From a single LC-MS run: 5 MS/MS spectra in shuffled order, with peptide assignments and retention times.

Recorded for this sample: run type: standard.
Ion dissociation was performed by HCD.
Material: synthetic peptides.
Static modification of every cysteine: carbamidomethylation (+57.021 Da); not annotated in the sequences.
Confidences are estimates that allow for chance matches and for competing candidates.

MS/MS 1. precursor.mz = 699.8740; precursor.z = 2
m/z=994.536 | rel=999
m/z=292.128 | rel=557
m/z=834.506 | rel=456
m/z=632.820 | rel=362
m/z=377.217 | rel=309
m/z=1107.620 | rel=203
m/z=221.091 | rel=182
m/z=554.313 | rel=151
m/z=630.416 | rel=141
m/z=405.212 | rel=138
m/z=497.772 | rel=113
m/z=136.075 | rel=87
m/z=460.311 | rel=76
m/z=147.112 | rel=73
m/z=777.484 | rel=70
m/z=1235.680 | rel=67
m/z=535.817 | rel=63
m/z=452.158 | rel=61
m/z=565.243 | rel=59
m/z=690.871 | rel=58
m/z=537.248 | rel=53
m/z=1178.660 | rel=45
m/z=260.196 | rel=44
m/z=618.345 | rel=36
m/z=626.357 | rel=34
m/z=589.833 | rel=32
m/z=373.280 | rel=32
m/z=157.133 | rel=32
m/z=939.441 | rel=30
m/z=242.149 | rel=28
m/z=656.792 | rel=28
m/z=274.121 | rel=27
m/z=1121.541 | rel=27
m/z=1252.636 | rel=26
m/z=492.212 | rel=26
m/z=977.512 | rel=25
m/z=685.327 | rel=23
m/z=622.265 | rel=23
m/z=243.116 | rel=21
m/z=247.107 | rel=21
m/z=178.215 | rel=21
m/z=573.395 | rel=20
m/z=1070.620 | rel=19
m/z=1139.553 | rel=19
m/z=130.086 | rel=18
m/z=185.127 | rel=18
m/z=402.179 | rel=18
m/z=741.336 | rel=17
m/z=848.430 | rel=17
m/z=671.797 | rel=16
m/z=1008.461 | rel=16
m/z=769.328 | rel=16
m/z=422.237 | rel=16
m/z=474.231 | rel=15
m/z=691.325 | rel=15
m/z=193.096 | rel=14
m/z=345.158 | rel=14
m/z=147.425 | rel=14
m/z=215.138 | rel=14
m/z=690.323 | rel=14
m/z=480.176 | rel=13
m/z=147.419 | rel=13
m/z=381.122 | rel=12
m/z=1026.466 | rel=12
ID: YGAICGFGLSLIK
Chance of being right: 0.99
Fragment assignments: 994.536 [y9]; 292.128 [b3]; 834.506 [y8]; 377.217 [a4]; 1107.620 [y10]; 221.091 [b2]; 554.313 [y10++]; 630.416 [y6]; 405.212 [b4]; 497.772 [y9++]; 136.075 [Imm-Y]; 460.311 [y4]; 147.112 [y1]; 777.484 [y7]; 1235.680 [y12]; 565.243 [b5]; 690.871 [precursor-H2O++]; 537.248 [a5]; 1178.660 [y11]; 260.196 [y2]; 618.345 [y12++]; 589.833 [y11++]; 373.280 [y3]; 157.133 [AI-CO internal]; 939.441 [b9]; 242.149 [GAI internal]; 274.121 [b3-H2O]; 1121.541 [b11-H2O]; 1252.636 [b12]; 977.512 [y9-NH3]; 622.265 [b6]; 573.395 [y5]; 1139.553 [b11]; 130.086 [y1-NH3]; 185.127 [AI internal]; 402.179 [GAIC internal]; 741.336 [a7]; 1008.461 [b10-H2O]; 769.328 [b7]; 193.096 [a2]; 345.158 [AIC internal]; 1026.466 [b10]
RT: 54.0 min

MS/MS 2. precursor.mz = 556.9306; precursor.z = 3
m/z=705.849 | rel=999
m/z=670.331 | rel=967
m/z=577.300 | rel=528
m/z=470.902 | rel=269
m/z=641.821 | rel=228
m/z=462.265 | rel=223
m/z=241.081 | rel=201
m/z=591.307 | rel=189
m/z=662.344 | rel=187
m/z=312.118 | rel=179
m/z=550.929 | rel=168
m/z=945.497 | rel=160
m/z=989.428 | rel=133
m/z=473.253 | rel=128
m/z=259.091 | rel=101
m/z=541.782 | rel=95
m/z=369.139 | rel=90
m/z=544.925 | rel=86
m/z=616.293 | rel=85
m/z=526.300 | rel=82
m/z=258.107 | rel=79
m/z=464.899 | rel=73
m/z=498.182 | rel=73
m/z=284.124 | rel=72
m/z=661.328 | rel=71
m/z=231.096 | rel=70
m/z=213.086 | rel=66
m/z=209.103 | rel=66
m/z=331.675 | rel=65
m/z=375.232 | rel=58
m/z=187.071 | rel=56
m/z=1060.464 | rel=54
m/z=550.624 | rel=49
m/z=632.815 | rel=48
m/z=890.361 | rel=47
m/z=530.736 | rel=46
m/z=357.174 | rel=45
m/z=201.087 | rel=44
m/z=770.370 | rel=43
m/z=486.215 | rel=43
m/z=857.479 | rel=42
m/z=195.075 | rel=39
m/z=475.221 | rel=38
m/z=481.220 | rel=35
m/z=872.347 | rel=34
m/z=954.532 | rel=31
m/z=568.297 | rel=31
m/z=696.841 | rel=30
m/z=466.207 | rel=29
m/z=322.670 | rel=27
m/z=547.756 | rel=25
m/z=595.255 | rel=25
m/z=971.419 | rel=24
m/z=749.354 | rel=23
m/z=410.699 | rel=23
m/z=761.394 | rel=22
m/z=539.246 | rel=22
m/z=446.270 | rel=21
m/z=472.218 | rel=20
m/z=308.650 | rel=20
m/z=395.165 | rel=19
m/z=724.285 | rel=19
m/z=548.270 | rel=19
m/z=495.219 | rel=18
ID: EEAGEAHPSVAESSLR
Chance of being right: 0.99
Fragment assignments: 705.849 [y14++]; 670.331 [y13++]; 577.300 [y11++]; 470.902 [y14+++]; 641.821 [y12++]; 462.265 [y4]; 241.081 [b2-H2O]; 591.307 [y5]; 662.344 [y6]; 312.118 [b3-H2O]; 550.929 [precursor-H2O+++]; 945.497 [y9]; 989.428 [b10-H2O]; 473.253 [y9++]; 259.091 [b2]; 541.782 [y10++]; 369.139 [b4-H2O]; 258.107 [EAG internal]; 498.182 [b5-H2O]; 661.328 [y13-H2O++]; 231.096 [a2]; 209.103 [AH internal]; 331.675 [y6++]; 375.232 [y3]; 187.071 [GE internal]; 1060.464 [b11-H2O]; 632.815 [y12-H2O++]; 890.361 [b9-H2O]; 530.736 [b11-H2O++]; 201.087 [EA internal]; 770.370 [y15++]; 568.297 [y11-H2O++]; 696.841 [y14-H2O++]; 322.670 [y6-H2O++]; 595.255 [b12-H2O++]; 395.165 [GEAH internal]; 724.285 [b7]; 495.219 [b10-H2O++]
RT: 23.3 min

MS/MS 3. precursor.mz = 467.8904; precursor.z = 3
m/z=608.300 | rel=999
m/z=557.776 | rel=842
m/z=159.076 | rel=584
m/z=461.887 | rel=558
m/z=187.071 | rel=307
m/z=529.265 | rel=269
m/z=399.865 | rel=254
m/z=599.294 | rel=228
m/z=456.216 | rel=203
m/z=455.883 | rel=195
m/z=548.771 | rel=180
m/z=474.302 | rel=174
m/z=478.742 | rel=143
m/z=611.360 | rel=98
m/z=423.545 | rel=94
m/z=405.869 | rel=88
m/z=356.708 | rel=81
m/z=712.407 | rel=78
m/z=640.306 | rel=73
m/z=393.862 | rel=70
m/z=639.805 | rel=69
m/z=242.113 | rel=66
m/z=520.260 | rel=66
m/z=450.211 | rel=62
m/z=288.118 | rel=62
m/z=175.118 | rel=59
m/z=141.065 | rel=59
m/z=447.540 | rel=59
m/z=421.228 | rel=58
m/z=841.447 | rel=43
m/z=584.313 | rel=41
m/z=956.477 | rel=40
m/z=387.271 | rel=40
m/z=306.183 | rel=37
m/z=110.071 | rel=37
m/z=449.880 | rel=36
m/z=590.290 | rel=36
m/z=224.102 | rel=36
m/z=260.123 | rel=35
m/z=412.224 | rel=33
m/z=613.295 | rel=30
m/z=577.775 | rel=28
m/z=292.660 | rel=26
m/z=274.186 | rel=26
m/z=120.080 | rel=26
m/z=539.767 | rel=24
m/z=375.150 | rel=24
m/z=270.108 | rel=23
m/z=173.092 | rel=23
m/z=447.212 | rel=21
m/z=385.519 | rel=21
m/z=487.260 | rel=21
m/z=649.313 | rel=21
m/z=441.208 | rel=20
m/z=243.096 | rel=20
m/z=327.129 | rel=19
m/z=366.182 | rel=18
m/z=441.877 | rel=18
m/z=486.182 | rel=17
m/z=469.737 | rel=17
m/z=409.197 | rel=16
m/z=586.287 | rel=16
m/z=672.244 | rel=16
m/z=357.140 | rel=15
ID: DATGTDETHSLVR
Chance of being right: 0.99
Fragment assignments: 608.300 [y11++]; 557.776 [y10++]; 159.076 [a2]; 461.887 [precursor-H2O+++]; 187.071 [b2]; 529.265 [y9++]; 599.294 [y11-H2O++]; 548.771 [y10-H2O++]; 474.302 [y4]; 478.742 [y8++]; 611.360 [y5]; 405.869 [y11+++]; 356.708 [y6++]; 712.407 [y6]; 520.260 [y9-H2O++]; 288.118 [b3]; 175.118 [y1]; 421.228 [y7++]; 841.447 [y7]; 956.477 [y8]; 387.271 [y3]; 306.183 [y5++]; 110.071 [Imm-H]; 260.123 [a3]; 412.224 [y7-H2O++]; 274.186 [y2]; 375.150 [TGTD internal]; 270.108 [b3-H2O]; 173.092 [AT internal]; 327.129 [b4-H2O]; 469.737 [y8-H2O++]; 672.244 [b7-H2O]
RT: 22.7 min

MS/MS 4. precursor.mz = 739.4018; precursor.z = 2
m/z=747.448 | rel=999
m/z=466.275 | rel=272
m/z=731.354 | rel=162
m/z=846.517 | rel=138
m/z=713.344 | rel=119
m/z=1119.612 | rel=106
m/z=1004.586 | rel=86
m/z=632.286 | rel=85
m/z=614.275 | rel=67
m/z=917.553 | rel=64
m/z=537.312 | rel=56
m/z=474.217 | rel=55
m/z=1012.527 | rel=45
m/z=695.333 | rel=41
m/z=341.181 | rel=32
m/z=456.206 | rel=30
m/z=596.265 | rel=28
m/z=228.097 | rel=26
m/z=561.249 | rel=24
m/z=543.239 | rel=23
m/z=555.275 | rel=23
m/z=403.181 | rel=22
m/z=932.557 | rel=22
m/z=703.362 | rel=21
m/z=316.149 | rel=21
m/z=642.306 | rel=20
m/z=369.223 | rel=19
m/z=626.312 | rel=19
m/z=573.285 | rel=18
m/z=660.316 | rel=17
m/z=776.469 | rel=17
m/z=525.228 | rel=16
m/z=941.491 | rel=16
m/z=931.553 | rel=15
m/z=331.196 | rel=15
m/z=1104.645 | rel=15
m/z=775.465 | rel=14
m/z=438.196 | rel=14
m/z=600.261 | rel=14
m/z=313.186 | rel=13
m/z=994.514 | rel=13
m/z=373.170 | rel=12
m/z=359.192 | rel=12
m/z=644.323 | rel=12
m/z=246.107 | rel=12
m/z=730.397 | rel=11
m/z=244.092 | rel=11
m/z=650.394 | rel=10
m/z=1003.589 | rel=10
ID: ASSLDSAVPIAPPPR
Chance of being right: 0.99
Fragment assignments: 747.448 [y7]; 466.275 [y4]; 731.354 [b8]; 846.517 [y8]; 713.344 [b8-H2O]; 1119.612 [y11]; 1004.586 [y10]; 632.286 [b7]; 614.275 [b7-H2O]; 917.553 [y9]; 537.312 [y5]; 474.217 [b5]; 1012.527 [b11]; 341.181 [b4-H2O]; 456.206 [b5-H2O]; 228.097 [b3-H2O]; 561.249 [b6]; 543.239 [b6-H2O]; 403.181 [SSLD internal]; 703.362 [a8]; 316.149 [SLD internal]; 369.223 [y3]; 941.491 [b10]; 331.196 [a4]; 994.514 [b11-H2O]; 373.170 [DSAV internal]; 359.192 [b4]; 246.107 [b3]; 730.397 [precursor-H2O++]; 650.394 [y6]
RT: 37.7 min

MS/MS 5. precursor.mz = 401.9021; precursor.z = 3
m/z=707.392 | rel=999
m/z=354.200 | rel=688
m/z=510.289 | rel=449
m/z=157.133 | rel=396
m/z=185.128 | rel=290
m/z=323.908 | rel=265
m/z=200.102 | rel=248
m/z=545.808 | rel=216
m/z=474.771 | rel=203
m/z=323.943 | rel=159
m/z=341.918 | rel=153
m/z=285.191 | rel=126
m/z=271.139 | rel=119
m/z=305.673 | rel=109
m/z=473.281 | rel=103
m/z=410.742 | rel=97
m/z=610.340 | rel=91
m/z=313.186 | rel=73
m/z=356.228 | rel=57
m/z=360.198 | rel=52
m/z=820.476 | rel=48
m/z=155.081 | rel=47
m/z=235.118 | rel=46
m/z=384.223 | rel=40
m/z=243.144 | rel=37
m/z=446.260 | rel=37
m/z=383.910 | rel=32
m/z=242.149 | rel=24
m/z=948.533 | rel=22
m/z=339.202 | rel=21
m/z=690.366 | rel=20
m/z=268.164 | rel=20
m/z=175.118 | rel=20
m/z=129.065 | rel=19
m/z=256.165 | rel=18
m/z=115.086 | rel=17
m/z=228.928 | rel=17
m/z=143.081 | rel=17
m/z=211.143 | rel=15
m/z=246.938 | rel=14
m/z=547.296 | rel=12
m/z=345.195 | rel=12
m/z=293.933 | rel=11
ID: LAAGALPHINAR
Chance of being right: 0.99
Fragment assignments: 707.392 [y6]; 354.200 [y6++]; 510.289 [y10++]; 157.133 [a2]; 185.128 [b2]; 200.102 [AAG internal]; 545.808 [y11++]; 474.771 [y9++]; 285.191 [a4]; 271.139 [AAGA internal]; 305.673 [y5++]; 473.281 [y4]; 410.742 [y7++]; 610.340 [y5]; 313.186 [b4]; 356.228 [a5]; 360.198 [y3]; 820.476 [y7]; 235.118 [PH internal]; 384.223 [b5]; 446.260 [y8++]; 242.149 [GAL internal]; 948.533 [y9]; 339.202 [GALP internal]; 690.366 [y6-NH3]; 175.118 [y1]; 129.065 [AG internal]; 256.165 [b3]; 115.086 [AA-CO internal]; 143.081 [AA internal]; 211.143 [LP internal]
RT: 33.0 min